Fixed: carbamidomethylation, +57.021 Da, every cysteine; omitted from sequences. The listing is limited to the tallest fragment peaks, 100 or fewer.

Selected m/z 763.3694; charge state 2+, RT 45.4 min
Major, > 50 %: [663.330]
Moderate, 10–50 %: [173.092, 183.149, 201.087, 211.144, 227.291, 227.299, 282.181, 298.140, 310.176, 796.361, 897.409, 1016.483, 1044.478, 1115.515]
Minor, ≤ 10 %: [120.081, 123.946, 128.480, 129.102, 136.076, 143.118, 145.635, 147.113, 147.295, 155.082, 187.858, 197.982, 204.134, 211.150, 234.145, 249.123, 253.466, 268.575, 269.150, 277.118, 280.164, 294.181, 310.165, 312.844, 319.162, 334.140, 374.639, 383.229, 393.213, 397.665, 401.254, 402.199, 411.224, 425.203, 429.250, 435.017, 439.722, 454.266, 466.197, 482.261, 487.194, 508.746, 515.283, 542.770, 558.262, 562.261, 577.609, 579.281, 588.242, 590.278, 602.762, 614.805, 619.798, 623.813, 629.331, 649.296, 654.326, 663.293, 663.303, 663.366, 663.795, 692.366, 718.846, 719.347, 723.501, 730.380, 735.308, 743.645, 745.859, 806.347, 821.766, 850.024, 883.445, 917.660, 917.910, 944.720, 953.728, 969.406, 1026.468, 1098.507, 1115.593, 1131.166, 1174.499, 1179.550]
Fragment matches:
* 663.330 = y11 2+
* 1115.515 = y9
* 1044.478 = y8
* 183.149 = PL-CO internal
* 211.144 = PL internal
* 897.409 = y7
* 282.181 = PLA internal
* 173.092 = a2
* 310.176 = y2
* 201.087 = b2
* 796.361 = y6
* 298.140 = b3
* 558.262 = y9 2+
* 147.113 = y1
* 482.261 = b5
* 120.081 = Imm-F
* 649.296 = y5
* 562.261 = y4
* 654.326 = y11-H2O 2+
* 129.102 = y1-H2O
* 249.123 = FT internal
* 411.224 = b4
* 719.347 = y12-H2O 2+ isotope
* 429.250 = PLAF internal
* 425.203 = y3
* 614.805 = y10 2+
* 393.213 = b4-H2O
* 718.846 = y12-H2O 2+
* 136.076 = Imm-Y
* 1026.468 = y8-H2O
* 454.266 = a5
* 629.331 = b6
* 730.380 = b7
* 383.229 = a4
* 487.194 = FSHD internal
Top hit: AEPLAFTFSHDYK
Match confidence: 99%
Not ruled out: n/a
Molecular formula: C72H100N16O21
Error: -0.4 ppm
Explained intensity: 73%
Backbone bonds with an ion: 11 of 12
Protein: Apolipoprotein B-100 (APOB, P04114)
Position in protein: 1935-1947
Stretches of unproven order: A1-E2

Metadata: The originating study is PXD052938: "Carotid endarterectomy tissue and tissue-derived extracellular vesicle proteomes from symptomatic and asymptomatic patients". Material from Homo sapiens was analysed. Protein digestion was performed with trypsin. Fragmentation: HCD; instrument: Orbitrap Exploris 480.